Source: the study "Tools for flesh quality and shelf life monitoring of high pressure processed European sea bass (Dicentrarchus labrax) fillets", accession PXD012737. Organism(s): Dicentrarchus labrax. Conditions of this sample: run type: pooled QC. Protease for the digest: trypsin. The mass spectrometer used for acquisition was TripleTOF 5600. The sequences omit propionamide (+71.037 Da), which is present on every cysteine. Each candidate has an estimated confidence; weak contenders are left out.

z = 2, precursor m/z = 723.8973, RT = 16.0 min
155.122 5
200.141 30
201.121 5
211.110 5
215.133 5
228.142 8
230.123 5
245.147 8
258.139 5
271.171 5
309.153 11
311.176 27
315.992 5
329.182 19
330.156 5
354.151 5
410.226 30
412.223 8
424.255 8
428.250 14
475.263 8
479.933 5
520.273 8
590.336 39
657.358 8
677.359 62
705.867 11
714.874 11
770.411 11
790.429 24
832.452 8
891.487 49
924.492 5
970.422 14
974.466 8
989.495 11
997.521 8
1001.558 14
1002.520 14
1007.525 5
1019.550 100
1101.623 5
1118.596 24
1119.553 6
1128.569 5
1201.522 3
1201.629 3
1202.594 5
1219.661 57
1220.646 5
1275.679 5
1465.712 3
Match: NITVQTISGTGSLR
Posterior probability: 0.99
Also possible: none
Chemical formula: C60H107N19O22 | Precursor error: -2.6 ppm | Protein match: Aspartate aminotransferase (LOC127351628, A0A8C4EX40) | Protein positions: 144-157 | Order taken from the database: N1-I2, G9-R14
Explained peaks: [(1019.550, "y10"), (677.359, "y7"), (1219.661, "y12"), (891.487, "y9"), (590.336, "y6"), (200.141, "a2"), (311.176, "b3-H2O"), (1118.596, "y11"), (790.429, "y8"), (329.182, "b3"), (428.250, "b4"), (1002.520, "y10-NH3"), (657.358, "b6"), (997.521, "b10-H2O"), (211.110, "b2-NH3")]